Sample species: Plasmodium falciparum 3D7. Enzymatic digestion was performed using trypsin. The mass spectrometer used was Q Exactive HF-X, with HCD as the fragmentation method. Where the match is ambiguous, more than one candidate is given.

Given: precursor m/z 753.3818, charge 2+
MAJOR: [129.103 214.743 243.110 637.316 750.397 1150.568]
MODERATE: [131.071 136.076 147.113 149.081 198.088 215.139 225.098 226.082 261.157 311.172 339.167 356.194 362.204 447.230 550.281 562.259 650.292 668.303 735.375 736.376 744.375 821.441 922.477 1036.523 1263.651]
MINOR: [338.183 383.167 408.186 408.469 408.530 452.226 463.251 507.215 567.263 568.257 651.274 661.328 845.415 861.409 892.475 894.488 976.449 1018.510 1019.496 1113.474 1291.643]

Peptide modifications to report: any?
No, none to report.

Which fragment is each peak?
147.113 is y1 +K; 261.157 is y2 +N; 362.204 is y3 +T; 463.251 is y4 +T; 550.281 is y5 +S; 637.316 is y6 +S; 750.397 is y7 +I; 821.441 is y8 +A; 922.477 is y9 +T; 1036.523 is y10 +N; 1150.568 is y11 +N; 1263.651 is y12 +I; 243.110 is b2 +QN; 356.194 is b3 +I; 129.103 is y1-H2O; 1018.510 is y10-H2O; 1019.496 is y10-NH3; 225.098 is b2-H2O; 226.082 is b2-NH3; 338.183 is b3-H2O; 339.167 is b3-NH3; 452.226 is b4-H2O; 668.303 is b6-NH3; 744.375 is precursor-H2O^2

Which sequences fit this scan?
QNINNTAISSTTNK, probability 99%

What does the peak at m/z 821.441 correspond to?
At m/z 821.441: y8, corresponding to the last 8 residues (AISSTTNK), charge 1+.